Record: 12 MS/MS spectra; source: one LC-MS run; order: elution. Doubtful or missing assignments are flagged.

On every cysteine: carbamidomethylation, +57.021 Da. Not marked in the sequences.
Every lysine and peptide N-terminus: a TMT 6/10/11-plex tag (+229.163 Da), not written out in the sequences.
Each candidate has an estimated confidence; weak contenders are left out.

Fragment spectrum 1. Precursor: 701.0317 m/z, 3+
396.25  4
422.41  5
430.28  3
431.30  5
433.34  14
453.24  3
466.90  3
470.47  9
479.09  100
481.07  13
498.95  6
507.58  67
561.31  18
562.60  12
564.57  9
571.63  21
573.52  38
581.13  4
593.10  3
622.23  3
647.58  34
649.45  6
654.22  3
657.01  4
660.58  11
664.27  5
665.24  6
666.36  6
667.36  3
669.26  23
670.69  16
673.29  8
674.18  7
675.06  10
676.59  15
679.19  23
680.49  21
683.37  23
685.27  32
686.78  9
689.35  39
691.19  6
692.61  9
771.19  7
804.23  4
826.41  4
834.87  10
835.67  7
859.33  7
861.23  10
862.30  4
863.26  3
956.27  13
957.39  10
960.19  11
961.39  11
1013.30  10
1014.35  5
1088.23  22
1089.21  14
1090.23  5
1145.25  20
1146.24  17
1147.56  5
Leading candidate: GPM[Oxidation]GSEGVQGPP[Oxidation]GQQGK 0.60; or GP[Oxidation]MGSEGVQGPP[Oxidation]GQQGK 0.05; or something else 0.35
The site of the modification is ambiguous.
Assignments, taking the likeliest candidate: y3 561.31, y4 689.35, y7 956.27, y7(2+) 479.09, y8 1013.30, y8(2+) 507.58, y9(2+) 571.63, b5 675.06, b6 804.23, b7 861.23, b8 960.19, b8(2+) 481.07, b9 1088.23, b10 1145.25, b10(2+) 573.52, b15(2+) 834.87, b5-18 657.01, b12-18(2+) 669.26, b7 isotope 862.30, y8 isotope 1014.35, b9 isotope 1089.21, b10 isotope 1146.24

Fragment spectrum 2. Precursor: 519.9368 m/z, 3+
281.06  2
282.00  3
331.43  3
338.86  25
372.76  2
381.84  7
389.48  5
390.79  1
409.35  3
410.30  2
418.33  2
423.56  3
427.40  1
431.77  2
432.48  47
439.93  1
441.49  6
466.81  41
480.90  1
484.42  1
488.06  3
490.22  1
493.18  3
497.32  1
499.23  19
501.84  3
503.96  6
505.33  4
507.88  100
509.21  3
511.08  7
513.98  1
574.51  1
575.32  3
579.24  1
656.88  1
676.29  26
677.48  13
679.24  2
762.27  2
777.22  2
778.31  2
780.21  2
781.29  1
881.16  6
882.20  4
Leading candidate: TCSTTTPAVYAR with an M+1 precursor 0.99
Assignments: y3 409.35, y4 507.88, y6 676.29, y6(2+) 338.86, y7 777.22, y7(2+) 389.48, b5 780.21, b6 881.16, b6-18(2+) 432.48, y6 isotope 677.48, b5 isotope 781.29, b6 isotope 882.20

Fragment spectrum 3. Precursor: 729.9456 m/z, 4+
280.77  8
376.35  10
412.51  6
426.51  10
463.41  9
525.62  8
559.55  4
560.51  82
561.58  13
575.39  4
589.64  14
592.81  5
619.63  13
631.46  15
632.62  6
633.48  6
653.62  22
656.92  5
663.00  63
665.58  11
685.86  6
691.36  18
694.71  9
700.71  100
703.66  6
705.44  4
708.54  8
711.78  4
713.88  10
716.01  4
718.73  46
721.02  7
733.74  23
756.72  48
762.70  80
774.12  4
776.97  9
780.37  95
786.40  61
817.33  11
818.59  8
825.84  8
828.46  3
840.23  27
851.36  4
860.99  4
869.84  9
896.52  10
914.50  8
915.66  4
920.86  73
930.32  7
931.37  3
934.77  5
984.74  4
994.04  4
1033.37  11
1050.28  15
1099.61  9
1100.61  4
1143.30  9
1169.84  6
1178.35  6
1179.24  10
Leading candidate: TKYPTQ[Deamidated]SGKPPLLVSAPSK 0.90; or TKYPTQSGKPPLLVSAPSK with an M+1 precursor 0.05
The 1 Da shift has two readings: isotope or deamidation.
Assignments, taking the likeliest candidate: y1 376.35, y2 463.41, y3 560.51, y3(2+) 280.77, y4 631.46, y5 718.73, y10(2+) 619.63, y14(2+) 934.77, b3(2+) 426.51, b5(2+) 525.62, b16(2+) 1179.24, y3 isotope 561.58, y4 isotope 632.62

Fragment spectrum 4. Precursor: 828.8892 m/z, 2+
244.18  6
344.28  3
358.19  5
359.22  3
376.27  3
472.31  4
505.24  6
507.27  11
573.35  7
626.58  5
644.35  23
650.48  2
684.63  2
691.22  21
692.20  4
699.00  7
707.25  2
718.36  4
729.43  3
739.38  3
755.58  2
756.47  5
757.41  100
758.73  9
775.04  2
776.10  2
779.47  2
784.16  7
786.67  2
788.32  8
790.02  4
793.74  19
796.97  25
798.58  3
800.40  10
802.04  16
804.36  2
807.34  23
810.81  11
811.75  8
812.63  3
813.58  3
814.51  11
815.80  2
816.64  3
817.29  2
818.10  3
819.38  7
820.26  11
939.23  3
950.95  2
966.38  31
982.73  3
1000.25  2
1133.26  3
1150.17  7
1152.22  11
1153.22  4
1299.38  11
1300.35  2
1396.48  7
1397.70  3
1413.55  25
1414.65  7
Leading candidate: NYPNTFWM[Oxidation]NPQ 0.99
Assignments: y2 244.18, y3 358.19, y4 505.24, y5 691.22, y7 939.23, b1 344.28, b2 507.27, b4 718.36, b5 819.38, b6 966.38, b7 1152.22, b8 1299.38, b9 1413.55, b9-17 1396.48, y5 isotope 692.20, b7 isotope 1153.22, b8 isotope 1300.35, b9 isotope 1414.65

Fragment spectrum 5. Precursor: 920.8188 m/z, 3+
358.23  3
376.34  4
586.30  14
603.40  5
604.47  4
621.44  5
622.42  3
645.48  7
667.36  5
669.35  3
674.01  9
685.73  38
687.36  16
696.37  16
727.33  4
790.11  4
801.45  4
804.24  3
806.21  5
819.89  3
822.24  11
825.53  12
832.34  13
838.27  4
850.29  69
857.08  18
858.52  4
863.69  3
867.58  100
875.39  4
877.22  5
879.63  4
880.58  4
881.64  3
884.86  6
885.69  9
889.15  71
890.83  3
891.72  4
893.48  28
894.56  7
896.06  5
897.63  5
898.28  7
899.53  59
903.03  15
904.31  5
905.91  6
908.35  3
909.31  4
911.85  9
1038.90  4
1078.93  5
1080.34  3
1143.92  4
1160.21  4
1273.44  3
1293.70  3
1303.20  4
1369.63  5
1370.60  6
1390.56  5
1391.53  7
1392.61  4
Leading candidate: no peptide assigned

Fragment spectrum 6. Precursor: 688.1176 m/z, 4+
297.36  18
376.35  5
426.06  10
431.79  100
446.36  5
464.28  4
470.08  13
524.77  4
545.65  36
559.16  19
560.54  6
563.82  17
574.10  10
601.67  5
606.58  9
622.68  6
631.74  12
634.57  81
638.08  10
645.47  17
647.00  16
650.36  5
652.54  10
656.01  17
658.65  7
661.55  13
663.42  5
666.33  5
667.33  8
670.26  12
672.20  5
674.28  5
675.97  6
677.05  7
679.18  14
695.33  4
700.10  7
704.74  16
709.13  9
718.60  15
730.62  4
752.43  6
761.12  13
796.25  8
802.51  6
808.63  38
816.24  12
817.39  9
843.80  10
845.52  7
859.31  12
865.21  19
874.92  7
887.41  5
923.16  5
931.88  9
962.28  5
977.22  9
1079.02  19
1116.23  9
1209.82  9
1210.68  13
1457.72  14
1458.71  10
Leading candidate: DTLQEANDILN[Deamidated]NLKDFDRR 0.80; or DTLQEANDILNN[Deamidated]LKDFDRR 0.05
The site of the modification is ambiguous.
Assignments, taking the likeliest candidate: y4(2+) 297.36, y8(2+) 647.00, y9(2+) 704.74, y9(3+) 470.08, y10(2+) 761.12, y11(3+) 545.65, y12(2+) 874.92, y13(2+) 931.88, y14(3+) 645.47, y18(3+) 802.51, b3 559.16, b5 816.24, b6 887.41, b8 1116.23, b11 1457.72, b15(2+) 1079.02, b17(2+) 1209.82, y9-18(2+) 695.33, y11-18(2+) 808.63, b4-17 670.26, b18(3+) or a6 859.31, b11 isotope 1458.71

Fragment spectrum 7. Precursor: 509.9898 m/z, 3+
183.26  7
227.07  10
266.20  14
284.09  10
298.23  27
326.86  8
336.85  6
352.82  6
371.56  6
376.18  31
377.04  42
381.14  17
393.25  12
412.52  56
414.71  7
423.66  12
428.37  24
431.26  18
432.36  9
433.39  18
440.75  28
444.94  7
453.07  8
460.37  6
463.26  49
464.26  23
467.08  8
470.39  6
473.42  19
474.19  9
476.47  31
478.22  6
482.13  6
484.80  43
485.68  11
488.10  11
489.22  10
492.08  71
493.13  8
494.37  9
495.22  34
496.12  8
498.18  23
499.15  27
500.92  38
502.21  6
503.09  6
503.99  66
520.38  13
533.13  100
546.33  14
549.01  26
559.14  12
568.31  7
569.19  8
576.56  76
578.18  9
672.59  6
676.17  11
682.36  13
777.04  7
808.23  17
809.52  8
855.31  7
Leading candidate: IPQ[Deamidated]AIAQLSK 0.60; or IPQAIAQ[Deamidated]LSK 0.15; or something else 0.25
The site of the modification is ambiguous.
Assignments, taking the likeliest candidate: y1 376.18, y2 463.26, y3 576.56, y4(2+) 352.82, y6(2+) 444.94, b5(2+) 377.04, b8(2+) 533.13, a2 or b6(2+) 412.52, parent-18(3+) 503.99

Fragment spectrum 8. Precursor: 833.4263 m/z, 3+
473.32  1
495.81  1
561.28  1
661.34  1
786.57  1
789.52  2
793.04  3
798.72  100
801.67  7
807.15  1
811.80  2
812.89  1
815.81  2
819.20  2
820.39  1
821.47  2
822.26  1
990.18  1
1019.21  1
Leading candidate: LLTPGDYMVTASAEGYHSVTR with an M+1 precursor 0.60; or something else 0.40
Assignments: no ion series assigned

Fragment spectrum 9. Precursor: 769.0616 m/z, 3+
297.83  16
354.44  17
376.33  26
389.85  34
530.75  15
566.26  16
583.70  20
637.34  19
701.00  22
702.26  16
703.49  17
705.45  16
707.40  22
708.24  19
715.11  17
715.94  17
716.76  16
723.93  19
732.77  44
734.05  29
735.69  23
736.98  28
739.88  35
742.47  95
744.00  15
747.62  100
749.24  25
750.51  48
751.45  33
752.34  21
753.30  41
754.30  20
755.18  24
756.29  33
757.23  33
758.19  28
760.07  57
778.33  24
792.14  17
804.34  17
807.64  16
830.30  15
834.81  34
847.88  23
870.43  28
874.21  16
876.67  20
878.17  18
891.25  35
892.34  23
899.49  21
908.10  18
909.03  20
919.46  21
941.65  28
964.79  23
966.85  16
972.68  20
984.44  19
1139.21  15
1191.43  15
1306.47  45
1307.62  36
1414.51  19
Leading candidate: IHNLALN[Deamidated]CCTQLADLYR 0.60; or IHN[Deamidated]LALNCCTQLADLYR 0.30
The site of the modification is ambiguous.
Assignments, taking the likeliest candidate: y5 637.34, y6 750.51, y7 878.17, y11 1414.51, b3(2+) 297.83, b4 707.40, b4(2+) 354.44, b5(2+) 389.85, b6 891.25, b8(2+) 583.70, b12(2+) 834.81, b13(2+) 870.43, b15(2+) 984.44, b10-18(2+) 705.45, y4 or a3 566.26, b5 or b11(2+) 778.33, b6 isotope 892.34

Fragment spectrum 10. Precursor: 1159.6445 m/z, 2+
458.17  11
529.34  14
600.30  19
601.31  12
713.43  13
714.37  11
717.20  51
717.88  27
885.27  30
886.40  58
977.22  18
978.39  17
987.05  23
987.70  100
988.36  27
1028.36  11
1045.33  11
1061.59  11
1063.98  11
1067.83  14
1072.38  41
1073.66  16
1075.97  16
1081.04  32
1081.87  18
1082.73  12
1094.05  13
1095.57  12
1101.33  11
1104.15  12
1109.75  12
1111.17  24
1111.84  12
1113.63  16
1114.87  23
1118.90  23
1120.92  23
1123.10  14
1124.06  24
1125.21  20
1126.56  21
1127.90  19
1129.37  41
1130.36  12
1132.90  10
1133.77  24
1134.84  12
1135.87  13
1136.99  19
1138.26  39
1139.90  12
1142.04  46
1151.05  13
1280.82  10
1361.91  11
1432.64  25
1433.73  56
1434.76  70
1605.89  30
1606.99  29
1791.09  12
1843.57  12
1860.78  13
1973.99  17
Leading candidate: DLAALGDKVNSLGETAER with an M+1 precursor 0.70; or DLAALGDKVN[Deamidated]SLGETAER 0.05; or something else 0.25
The 1 Da shift has two readings: isotope or deamidation.
Assignments, taking the likeliest candidate: y11 1432.64, y11(2+) 717.20, y17(2+) 987.05, b3 529.34, b4 600.30, b5 713.43, b7 885.27, b17(2+) 1072.38, b2 or y4-18 458.17

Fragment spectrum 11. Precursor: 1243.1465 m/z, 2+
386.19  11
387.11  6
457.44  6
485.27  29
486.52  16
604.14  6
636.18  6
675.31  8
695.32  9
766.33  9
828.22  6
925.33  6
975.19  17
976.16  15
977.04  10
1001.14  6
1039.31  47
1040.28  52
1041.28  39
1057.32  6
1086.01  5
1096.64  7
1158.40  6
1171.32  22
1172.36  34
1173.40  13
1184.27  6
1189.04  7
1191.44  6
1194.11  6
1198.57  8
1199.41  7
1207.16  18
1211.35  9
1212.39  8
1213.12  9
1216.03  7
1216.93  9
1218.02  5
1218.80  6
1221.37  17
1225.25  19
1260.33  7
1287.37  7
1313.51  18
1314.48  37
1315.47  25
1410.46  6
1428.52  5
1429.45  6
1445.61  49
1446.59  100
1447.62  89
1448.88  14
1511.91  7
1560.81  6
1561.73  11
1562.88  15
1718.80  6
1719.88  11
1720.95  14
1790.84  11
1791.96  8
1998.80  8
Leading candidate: MGGEAPELALDPVPQ[Deamidated]DASTK 0.25; or something else 0.75
Assignments: y9 1172.36, y10 1287.37, b4 604.14, b5 675.31, b10 1198.57, b11 1313.51, b12 1410.46, b15-17 1718.80, y9 isotope 1173.40

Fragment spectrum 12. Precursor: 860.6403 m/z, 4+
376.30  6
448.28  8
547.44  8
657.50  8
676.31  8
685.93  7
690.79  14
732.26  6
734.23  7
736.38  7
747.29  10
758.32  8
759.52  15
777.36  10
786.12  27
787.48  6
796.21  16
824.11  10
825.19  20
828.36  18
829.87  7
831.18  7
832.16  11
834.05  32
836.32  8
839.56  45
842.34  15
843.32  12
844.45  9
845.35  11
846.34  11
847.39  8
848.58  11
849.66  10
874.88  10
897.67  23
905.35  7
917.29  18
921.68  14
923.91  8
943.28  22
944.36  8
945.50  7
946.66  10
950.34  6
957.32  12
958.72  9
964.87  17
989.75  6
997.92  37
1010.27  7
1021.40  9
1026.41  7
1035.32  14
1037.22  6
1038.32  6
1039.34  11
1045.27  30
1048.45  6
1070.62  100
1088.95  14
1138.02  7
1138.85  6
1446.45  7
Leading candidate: VELYHAGQWGTVCDDQWDDADAEVICR with an M+2 precursor 0.98
Assignments: y3 448.28, y4 547.44, y5 676.31, y6 747.29, y9 1048.45, b9(2+) 657.50, b10(2+) 685.93, b11(2+) 736.38, b12(2+) 786.12, b16(2+) 1045.27, b17(2+) 1138.02, b23(2+) 1446.45, y7-17 or y14-18(2+) 845.35

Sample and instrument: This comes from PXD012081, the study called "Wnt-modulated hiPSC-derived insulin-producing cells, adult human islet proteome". The sample was sourced from Homo sapiens. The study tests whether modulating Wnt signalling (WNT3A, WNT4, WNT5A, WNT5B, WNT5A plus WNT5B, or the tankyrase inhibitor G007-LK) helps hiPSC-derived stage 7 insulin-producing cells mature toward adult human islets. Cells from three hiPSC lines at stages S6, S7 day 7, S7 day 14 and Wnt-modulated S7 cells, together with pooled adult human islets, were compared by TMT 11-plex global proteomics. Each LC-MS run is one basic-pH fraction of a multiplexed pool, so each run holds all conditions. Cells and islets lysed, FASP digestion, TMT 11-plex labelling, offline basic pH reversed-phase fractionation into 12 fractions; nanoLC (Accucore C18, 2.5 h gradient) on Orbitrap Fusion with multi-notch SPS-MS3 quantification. Recorded for this sample: run type: fraction series; material: hiPSC-derived pancreatic endocrine cells and adult pancreatic islets (mixed in TMT pool); extract: basic pH reversed-phase peptide fraction. The digesting enzyme was trypsin. Setup: Orbitrap Fusion, CID. The fragment scans are low resolution (about ±0.5 m/z).